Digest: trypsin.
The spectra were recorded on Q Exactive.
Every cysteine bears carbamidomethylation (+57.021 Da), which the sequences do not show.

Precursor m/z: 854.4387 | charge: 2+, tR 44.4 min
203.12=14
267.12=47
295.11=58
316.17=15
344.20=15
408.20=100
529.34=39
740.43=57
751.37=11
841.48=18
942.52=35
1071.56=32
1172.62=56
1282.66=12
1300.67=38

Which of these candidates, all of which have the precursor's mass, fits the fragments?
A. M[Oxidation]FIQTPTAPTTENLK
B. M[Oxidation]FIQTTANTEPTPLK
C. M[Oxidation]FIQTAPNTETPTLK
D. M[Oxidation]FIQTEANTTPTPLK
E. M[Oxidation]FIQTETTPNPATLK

Select E (M[Oxidation]FIQTETTPNPATLK).

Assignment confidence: very strong, 99%
Peak annotations: 529.34 [y5] | 740.43 [y7] | 841.48 [y8] | 942.52 [y9] | 1172.62 [y11] | 1300.67 [y12] | 295.11 [b2] | 408.20 [b3] | 1282.66 [y12-H2O] | 344.20 [b3-CH4SO] | 267.12 [a2]